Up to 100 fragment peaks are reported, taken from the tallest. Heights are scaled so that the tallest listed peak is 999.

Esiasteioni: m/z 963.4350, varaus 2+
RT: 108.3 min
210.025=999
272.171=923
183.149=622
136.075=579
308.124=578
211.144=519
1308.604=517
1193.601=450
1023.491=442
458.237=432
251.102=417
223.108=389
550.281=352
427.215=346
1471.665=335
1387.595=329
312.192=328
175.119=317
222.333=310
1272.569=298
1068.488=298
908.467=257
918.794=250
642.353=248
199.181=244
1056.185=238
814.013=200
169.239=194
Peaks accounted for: {"y1": 175.12, "y2": 272.17, "y4": 458.24, "y6": 642.35, "y8": 908.47, "y9": 1023.49, "y11": 1193.60, "y12": 1308.60, "y13": 1471.67, "b2": 251.10, "b3": 308.12, "a2": 223.11, "imm(Y)": 136.08}
Leading candidate: SYGFYDGIDEHALGEPR
Est. probability: 99%
Modified residues: none
Share of listed intensity explained: 52%
Cleavages seen: 11 of 16
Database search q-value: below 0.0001
From protein: Uncharacterized protein (LtaPh_3309100, A0A640KQB8)
Location: 141-157
Species: Leishmania tarentolae
Precursor neutral mass: 1924.855 Da

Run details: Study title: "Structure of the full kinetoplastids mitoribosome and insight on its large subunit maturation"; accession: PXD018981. Organisms in this study: Leishmania tarentolae and Trypanosoma cruzi cruzi. The peptides result from digestion with trypsin. Mass spectrometer: Q Exactive. Fragmentation method: HCD.